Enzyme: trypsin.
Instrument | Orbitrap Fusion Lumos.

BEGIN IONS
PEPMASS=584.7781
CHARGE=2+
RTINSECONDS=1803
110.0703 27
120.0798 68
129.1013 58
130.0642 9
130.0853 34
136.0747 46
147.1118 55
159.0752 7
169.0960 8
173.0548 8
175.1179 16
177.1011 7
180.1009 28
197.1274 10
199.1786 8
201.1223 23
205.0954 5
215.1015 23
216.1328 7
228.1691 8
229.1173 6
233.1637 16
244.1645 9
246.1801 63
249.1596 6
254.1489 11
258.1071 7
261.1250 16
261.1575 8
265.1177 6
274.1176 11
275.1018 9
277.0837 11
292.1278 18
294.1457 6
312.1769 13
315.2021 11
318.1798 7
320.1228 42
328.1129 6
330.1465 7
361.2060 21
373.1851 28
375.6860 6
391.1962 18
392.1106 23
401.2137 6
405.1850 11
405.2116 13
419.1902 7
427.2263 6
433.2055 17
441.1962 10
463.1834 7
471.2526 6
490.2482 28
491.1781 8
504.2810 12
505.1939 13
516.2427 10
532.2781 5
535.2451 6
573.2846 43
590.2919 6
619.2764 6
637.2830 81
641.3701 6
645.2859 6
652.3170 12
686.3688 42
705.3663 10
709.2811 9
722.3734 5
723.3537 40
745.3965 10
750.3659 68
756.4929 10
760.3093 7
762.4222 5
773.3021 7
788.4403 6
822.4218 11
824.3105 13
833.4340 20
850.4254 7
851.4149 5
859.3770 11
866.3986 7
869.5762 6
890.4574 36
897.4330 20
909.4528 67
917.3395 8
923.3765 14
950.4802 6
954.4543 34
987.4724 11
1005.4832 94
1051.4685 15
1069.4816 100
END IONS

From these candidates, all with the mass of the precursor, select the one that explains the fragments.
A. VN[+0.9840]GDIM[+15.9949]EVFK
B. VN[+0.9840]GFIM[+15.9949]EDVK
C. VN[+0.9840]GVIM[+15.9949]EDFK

Answer: B

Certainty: secure
Ion assignments:
1069.48 → y9
1005.48 → y9-CH4SO
637.28 → y5
750.37 → y6
120.08 → imm(F)
246.18 → y2
129.10 → y1-H2O
147.11 → y1
573.28 → y5-CH4SO
320.12 → internal N[+0.9840]GF
686.37 → y6-CH4SO
890.46 → y8-CH4SO
130.09 → y1-NH3
954.45 → y8
490.25 → y4
392.11 → internal M[+15.9949]ED
215.10 → b2
361.21 → y3
897.43 → y7
833.43 → y7-CH4SO
391.20 → a4
433.21 → internal N[+0.9840]GFI
1051.47 → y9-H2O
923.38 → b8
505.19 → internal IM[+15.9949]ED
504.28 → a5
859.38 → b8-CH4SO
228.17 → y2-H2O
491.18 → internal M[+15.9949]EDV
318.18 → internal GFI
419.19 → b4
535.25 → y9^2
375.69 → y6^2
619.28 → y5-H2O
532.28 → b5